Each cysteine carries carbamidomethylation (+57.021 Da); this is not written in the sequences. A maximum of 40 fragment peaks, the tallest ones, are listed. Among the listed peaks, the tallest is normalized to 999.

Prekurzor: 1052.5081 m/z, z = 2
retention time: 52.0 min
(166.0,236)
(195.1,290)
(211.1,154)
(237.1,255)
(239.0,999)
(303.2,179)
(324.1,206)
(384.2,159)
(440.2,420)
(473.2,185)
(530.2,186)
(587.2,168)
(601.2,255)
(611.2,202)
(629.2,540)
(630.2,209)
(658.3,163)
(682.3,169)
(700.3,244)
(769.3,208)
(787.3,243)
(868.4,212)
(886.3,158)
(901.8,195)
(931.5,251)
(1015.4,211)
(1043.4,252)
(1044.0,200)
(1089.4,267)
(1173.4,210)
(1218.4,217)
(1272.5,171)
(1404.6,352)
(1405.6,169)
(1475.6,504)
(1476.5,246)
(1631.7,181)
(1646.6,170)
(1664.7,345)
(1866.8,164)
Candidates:
#1 HTFSGVASVESASGEAFHVGK	confident
Explained intensity: 79%
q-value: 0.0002
What each peak is: a(2) 211.1, b(2) 239.0, y(3) 303.2, y(4) 440.2, b(4) 473.2, b(5) 530.2, y(5) 587.2, b(6)-H2O 611.2, b(6) 629.2, b(6) M+1 630.2, y(6) 658.3, b(7)-H2O 682.3, b(7) 700.3, b(8)-H2O or y(7)-H2O 769.3, y(7) or b(8) 787.3, b(9)-H2O 868.4, b(9) 886.3, y(9) 931.5, b(10) 1015.4, p-H2O^2 1043.4, y(11) 1089.4, b(12) 1173.4, y(12) 1218.4, y(14) 1404.6, y(14) M+1 1405.6, y(15) 1475.6, y(15) M+1 1476.5, y(17) 1631.7, b(17)-H2O 1646.6, b(17) 1664.7

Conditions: The protease used was trypsin. Fragmentation: HCD. Expect fragment mass errors of up to 0.5 m/z.